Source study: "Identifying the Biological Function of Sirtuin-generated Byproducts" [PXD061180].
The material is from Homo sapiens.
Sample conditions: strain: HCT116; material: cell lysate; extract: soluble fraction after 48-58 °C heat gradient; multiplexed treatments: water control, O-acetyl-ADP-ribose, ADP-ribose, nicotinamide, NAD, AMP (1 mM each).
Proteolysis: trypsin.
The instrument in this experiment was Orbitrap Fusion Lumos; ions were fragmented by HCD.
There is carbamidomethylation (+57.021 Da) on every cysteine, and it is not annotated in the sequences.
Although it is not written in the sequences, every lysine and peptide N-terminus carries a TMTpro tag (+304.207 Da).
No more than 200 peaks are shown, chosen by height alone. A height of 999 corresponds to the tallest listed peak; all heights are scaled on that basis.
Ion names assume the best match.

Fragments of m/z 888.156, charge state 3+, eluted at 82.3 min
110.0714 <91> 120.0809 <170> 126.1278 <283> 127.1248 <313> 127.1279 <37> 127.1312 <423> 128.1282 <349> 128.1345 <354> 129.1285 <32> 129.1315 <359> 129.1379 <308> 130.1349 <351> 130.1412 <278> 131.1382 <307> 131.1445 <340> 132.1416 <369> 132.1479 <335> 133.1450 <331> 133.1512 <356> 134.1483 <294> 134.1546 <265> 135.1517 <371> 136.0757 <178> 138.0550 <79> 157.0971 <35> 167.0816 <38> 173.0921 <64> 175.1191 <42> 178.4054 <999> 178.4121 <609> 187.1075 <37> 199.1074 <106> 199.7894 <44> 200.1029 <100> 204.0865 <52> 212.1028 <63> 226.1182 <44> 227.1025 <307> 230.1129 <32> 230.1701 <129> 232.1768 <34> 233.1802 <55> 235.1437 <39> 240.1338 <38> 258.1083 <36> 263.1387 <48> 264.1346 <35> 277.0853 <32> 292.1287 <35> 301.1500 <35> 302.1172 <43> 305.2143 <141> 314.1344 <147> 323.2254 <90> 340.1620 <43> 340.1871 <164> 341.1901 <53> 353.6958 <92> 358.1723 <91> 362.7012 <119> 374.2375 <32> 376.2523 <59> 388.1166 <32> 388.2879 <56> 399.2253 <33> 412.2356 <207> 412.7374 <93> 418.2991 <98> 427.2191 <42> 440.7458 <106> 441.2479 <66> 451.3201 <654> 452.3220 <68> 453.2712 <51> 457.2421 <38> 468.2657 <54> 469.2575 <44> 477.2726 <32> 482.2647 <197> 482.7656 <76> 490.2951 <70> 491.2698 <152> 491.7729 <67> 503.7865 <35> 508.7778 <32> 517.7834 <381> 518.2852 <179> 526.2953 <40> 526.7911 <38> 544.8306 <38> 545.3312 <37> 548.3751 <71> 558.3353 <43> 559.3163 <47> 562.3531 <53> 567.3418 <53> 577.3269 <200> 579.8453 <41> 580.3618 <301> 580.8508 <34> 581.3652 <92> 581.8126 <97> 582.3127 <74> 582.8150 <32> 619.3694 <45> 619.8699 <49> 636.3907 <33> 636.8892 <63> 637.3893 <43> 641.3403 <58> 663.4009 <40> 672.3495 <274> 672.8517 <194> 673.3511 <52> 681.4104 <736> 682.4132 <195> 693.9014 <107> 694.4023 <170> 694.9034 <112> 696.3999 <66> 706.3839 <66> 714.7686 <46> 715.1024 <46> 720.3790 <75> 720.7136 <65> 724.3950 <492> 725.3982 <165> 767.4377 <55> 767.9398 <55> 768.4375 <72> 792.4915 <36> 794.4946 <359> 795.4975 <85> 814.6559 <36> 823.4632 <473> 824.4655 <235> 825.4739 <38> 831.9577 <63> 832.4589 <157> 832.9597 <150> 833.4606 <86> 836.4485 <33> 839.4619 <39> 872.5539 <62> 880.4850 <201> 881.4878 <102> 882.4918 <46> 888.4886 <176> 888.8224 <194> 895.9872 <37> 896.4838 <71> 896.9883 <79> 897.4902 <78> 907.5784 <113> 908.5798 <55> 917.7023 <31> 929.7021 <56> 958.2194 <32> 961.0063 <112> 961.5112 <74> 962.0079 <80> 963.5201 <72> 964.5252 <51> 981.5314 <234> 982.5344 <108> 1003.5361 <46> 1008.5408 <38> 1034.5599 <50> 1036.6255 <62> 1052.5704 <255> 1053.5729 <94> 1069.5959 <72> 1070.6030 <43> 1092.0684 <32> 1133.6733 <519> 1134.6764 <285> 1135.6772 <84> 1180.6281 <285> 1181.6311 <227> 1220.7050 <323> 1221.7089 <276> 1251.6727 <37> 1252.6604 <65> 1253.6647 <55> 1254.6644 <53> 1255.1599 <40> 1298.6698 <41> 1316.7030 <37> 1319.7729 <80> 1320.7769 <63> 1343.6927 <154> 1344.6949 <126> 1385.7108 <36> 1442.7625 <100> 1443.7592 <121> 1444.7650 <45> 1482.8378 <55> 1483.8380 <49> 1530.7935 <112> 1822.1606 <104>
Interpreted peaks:
ion	m/z
y1+	451.3201
y2+	580.3618
y3+	681.4104
y4+	794.4946
y5+	907.5784
y6+	1036.6255
y7+	1133.6733
y7++	567.3418
y8+	1220.7050
y9+	1319.7729
y10+	1482.8378
b1+	376.2523
b2+	490.2951
b3+	577.3269
b4+	724.3950
b5+	823.4632
b6+	880.4850
b7+	981.5314
b8+	1052.5704
b9+	1180.6281
b10+	1343.6927
b11+	1442.7625
y2-H2O+	562.3531
y3-H2O+	663.4009
y7-H2O++	558.3353
y12-H2O++	832.4589
b3-H2O+	559.3163
b4-H2O+	706.3839
b7-H2O+	963.5201
b8-H2O+	1034.5599
a4+	696.3999
int VG	157.0971
int TA	173.0921
int VS	187.1075
int PE-CO	199.1074
int AQ	200.1029
int GTA-H2O	212.1028
int PE	227.1025
int GTA	230.1129
int YV-CO	235.1437
int YV	263.1387
int QY-CO	264.1346
int QY	292.1287
int TAQ	301.1500
int SPE	314.1344
int PEL	340.1871
int GTAQ	358.1723
int SPEL	427.2191
int PELL	453.2712
immonium F	120.0809
immonium Y	136.0757
cleaved tag	305.2143
reporter ion	126.1278
reporter ion	127.1248
reporter ion	127.1279
reporter ion	127.1312
reporter ion	128.1282
reporter ion	128.1345
reporter ion	129.1285
reporter ion	129.1315
reporter ion	129.1379
reporter ion	130.1349
reporter ion	130.1412
reporter ion	131.1382
reporter ion	131.1445
reporter ion	132.1416
reporter ion	132.1479
reporter ion	133.1450
reporter ion	133.1512
reporter ion	134.1483
reporter ion	134.1546
reporter ion	135.1517
int PEL isotope	341.1901
y1+ isotope	452.3220
y2+ isotope	581.3652
y3+ isotope	682.4132
b4+ isotope	725.3982
y4+ isotope	795.4975
b5+ isotope	824.4655
b5+ 2nd isotope	825.4739
y12-H2O++ isotope	832.9597
y12-H2O++ 2nd isotope	833.4606
b6+ isotope	881.4878
b6+ 2nd isotope	882.4918
y5+ isotope	908.5798
b7-H2O+ isotope	964.5252
b7+ isotope	982.5344
b8+ isotope	1053.5729
y7+ isotope	1134.6764
y7+ 2nd isotope	1135.6772
b9+ isotope	1181.6311
y8+ isotope	1221.7089
y9+ isotope	1320.7769
b10+ isotope	1344.6949
b11+ isotope	1443.7592
b11+ 2nd isotope	1444.7650
y10+ isotope	1483.8380
Peptide: ANSFVGTAQYVSPELLTEK
P(correct): 99%
Elemental formula: C108[13C]14H194N24[15N]4O37; Monoisotopic mass: 2661.4511 Da; Share of listed intensity explained: 66%; Cleavages seen: 18 of 18